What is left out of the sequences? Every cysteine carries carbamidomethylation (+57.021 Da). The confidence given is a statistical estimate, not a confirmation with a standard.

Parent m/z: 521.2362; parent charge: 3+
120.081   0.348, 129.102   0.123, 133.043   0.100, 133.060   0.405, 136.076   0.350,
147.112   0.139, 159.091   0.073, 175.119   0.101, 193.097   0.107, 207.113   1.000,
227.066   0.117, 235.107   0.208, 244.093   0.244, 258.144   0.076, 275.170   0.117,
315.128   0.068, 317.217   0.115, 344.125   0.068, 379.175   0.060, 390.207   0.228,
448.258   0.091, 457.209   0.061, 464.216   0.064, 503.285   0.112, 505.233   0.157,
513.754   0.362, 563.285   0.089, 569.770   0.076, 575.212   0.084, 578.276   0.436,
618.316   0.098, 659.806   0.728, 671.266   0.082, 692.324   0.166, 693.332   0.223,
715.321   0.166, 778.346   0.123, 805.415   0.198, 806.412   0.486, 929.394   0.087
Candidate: DQYELLCLDNTR with a sodium ion in place of a proton (+21.982 Da); the site is not settled
Assignment confidence: 90%
Other possibilities: nothing close
Protein match: Serotransferrin (TF, P02787); Position in protein: 240-251; Organism: Homo sapiens
Assigned peaks: imm C(cam) at 133.043; imm Y at 136.076; y1 at 175.119; b2-NH3 at 227.066; b2 at 244.093; y3 at 390.207; y4 at 505.233; y9-NH3++ at 569.770; y9++ at 578.276; y5 at 618.316; y10++ at 659.806; b5 at 671.266; y11-NH3++ at 715.321; y6 at 778.346

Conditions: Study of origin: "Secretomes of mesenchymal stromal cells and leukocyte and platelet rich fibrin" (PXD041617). Sample: Homo sapiens. Sample details: material: L-PRF conditioned medium; extract: conditioned medium, 3 kDa ultrafiltration. Proteolysis: trypsin. The peptide ions were fragmented by HCD; the mass spectrometer was LTQ Orbitrap Elite.